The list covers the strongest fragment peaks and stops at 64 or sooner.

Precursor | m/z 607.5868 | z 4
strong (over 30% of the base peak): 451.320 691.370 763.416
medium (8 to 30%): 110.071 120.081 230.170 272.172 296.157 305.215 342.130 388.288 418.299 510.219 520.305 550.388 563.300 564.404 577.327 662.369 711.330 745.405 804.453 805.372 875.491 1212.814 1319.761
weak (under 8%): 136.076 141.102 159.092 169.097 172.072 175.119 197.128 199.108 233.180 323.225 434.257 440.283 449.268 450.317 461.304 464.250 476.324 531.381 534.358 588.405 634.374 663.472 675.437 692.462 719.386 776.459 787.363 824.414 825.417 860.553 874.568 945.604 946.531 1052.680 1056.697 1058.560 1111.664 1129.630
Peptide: (tmtpro)-EEVTPPTPAPEDPAQLK(tmtpro)
Estimated probability: 0.99
Formula: C96[13C]14H177N21[15N]4O35
Theoretical neutral mass: 2426.3190 Da
Intensity explained: 35%
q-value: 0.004
Protein's organism: Rattus norvegicus
Precursor neutral mass: 2426.318 Da
Order not fixed by the main ion series: P5-T7, P8-D12, P13-A14
Fragment matches: 451.320: y1 | 763.416: b4 | 662.369: b3 | 563.300: b2 | 564.404: y2 | 342.130: internal-PED | 305.215: whole tag | 745.405: b4-H2O | 510.219: internal-PAPED | 692.462: y3 | 434.257: b1 | 464.250: internal-PPTPA | 675.437: y3-NH3 | 860.553: y5 | 634.374: a3 | 1058.560: b7

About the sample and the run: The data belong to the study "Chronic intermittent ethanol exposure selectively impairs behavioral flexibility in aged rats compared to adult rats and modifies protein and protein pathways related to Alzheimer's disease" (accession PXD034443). Organism: Rattus norvegicus. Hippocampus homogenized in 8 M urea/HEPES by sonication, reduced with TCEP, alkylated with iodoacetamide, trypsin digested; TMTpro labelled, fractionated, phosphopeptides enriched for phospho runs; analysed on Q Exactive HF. The sample: material: hippocampus; time: young adult (8 weeks old at start); tmt mix: ethanol gavage and water gavage rats; fraction: 12. Peptides were generated by digestion with trypsin. The mass spectrometer used for acquisition was Q Exactive HF.